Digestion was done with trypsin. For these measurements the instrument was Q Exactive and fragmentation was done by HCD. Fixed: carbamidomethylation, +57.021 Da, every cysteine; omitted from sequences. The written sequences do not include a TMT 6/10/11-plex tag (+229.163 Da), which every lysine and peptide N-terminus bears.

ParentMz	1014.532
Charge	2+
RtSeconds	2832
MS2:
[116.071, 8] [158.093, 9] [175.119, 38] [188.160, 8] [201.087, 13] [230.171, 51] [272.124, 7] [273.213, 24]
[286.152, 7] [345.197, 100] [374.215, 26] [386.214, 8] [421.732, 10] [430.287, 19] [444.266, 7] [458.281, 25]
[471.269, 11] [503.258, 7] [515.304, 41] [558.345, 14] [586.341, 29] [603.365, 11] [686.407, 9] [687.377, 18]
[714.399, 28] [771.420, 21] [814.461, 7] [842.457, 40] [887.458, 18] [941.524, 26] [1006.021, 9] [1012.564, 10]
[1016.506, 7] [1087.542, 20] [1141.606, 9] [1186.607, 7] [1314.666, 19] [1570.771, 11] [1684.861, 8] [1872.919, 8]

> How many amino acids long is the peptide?
Residues: 18.

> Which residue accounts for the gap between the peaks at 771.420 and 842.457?
The difference is 71.037, which corresponds to alanine (A), residue mass 71.037.

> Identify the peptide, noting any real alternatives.
  DLGAQGAVAEAELAEAQR [0.99]

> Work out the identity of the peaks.
158.093,y1-NH3
175.119,y1
201.087,internal AE
230.171,tag ion
272.124,internal AEA
286.152,y2-NH3
345.197,b1
374.215,y3
430.287,a2
458.281,b2
503.258,y4
515.304,b3
558.345,a4
586.341,b4
686.407,a5
687.377,y6
714.399,b5
771.420,b6
814.461,a7
842.457,b7
887.458,y8
941.524,b8
1006.021,p-NH3++
1012.564,b9
1016.506,y9
1087.542,y10
1141.606,b10
1186.607,y11
1314.666,y13
1570.771,y16

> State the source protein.
Laminin subunit alpha-5 (Lama5, Q61001), residues 2332 to 2349; number of other genes with the same peptide: 1.

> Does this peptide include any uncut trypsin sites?
None were missed.

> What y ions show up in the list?
y1, y3, y4, y6, y8, y9, y10, y11, y13 and y16.

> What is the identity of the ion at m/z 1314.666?
The identity of the m/z 1314.666 peak is y13: the last 13 residues (GAVAEAELAEAQR), charge 1+.